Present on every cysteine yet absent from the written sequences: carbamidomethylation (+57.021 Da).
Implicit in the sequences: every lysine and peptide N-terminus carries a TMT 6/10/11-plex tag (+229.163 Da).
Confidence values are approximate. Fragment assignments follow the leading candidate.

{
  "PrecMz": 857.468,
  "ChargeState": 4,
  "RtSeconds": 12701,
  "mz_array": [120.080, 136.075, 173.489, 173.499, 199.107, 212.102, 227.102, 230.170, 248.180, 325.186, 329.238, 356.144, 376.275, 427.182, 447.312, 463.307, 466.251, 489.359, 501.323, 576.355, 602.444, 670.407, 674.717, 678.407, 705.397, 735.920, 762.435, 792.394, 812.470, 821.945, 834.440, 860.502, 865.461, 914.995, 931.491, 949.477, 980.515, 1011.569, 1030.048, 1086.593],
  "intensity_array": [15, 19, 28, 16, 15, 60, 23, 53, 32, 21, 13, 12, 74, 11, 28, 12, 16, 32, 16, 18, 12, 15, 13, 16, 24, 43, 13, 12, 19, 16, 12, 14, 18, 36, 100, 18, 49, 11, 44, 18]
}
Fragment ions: internal TP 199.11, internal PN 212.10, internal PE 227.10, whole tag 230.17, internal LPN 325.19, b1 329.24, internal PEE 356.14, y1 376.28, y2 447.31, y6 2+ 466.25, b3 501.32, y3 576.36, b8 2+ 678.41, y4 705.40, b9 2+ 735.92, b6 812.47, b11 2+ 821.95, y5 834.44, b12 2+ 865.46, b13 2+ 915.00, y6 931.49, b14 2+ 980.52, b15 2+ 1030.05, b16 2+ 1086.59
Match: VATPVDWKN(deam)GDSVMVLPNIPEEEAK
Confidence in the match: almost certain
Mods: deamidation on N9; Elemental formula: C145[13C]12H251N32[15N]3O47S; Intensity explained: 73%; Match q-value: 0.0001; Measured neutral mass: 3425.843 Da

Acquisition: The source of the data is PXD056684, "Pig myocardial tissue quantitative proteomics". Sample: Sus scrofa domesticus. Experimental condition: strain: Large White; material: myocardial tissue. The digest was prepared with trypsin. The measurements used Orbitrap Fusion as the mass spectrometer and HCD for fragmentation.